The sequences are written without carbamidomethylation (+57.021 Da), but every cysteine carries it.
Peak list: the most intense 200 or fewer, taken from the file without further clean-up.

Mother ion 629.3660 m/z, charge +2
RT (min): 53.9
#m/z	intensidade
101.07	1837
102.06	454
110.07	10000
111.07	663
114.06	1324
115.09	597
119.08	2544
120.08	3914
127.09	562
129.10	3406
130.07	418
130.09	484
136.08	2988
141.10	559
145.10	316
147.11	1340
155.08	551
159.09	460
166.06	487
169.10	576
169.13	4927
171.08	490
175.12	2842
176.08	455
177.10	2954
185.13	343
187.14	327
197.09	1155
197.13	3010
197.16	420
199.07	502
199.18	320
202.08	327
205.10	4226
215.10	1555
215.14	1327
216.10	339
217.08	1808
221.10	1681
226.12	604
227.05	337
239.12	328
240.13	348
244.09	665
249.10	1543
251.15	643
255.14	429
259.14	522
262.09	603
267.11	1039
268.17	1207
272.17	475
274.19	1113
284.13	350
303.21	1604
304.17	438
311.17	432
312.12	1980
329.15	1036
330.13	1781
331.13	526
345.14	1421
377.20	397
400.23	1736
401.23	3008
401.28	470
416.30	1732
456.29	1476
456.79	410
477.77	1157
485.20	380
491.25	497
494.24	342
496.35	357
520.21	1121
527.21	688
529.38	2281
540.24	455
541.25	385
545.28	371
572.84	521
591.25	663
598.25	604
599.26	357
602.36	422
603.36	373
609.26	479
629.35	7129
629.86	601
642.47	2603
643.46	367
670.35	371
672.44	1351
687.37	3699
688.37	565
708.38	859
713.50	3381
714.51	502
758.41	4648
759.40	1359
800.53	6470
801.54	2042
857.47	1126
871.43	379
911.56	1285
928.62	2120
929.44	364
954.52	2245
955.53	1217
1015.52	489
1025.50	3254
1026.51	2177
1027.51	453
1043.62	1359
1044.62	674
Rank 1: (ac)-ATDQSALLLRK 90%
Mods: acetylation on the N-terminus; Chemical formula: C54H96N16O18; Calculated mass: 1256.7089 Da; Matched intensity: 28%; Bonds covered: 10 of 10; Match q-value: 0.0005; From protein: E2 ubiquitin-conjugating enzyme (DPMN_015025, A0A9D4NAT7); Position in protein: 2-12; Taxon: Dreissena polymorpha
Annotated peaks:
| m/z | ion |
|---|---|
| 101.07 | imm(Q) |
| 114.06 | b1 |
| 129.10 | y1-H2O |
| 130.09 | y1-NH3 |
| 147.11 | y1 |
| 197.09 | b2-H2O |
| 215.10 | b2 |
| 303.21 | y2 |
| 312.12 | b3-H2O |
| 330.13 | b3 |
| 331.13 | DQS internal |
| 345.14 | TDQ internal |
| 416.30 | y3 |
| 456.29 | y8-NH3^2 |
| 456.79 | y8-NH3^2 isotope |
| 527.21 | b5-H2O |
| 529.38 | y4 |
| 572.84 | y10^2 |
| 598.25 | b6-H2O |
| 642.47 | y5 |
| 643.46 | y5 isotope |
| 713.50 | y6 |
| 800.53 | y7 |
| 801.54 | y7 isotope |
| 911.56 | y8-NH3 |
| 1043.62 | y9 |

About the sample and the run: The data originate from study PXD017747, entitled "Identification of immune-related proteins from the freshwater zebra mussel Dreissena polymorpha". The sample is from Dreissena polymorpha. The peptides result from digestion with trypsin. Spectra were acquired on Q Exactive HF.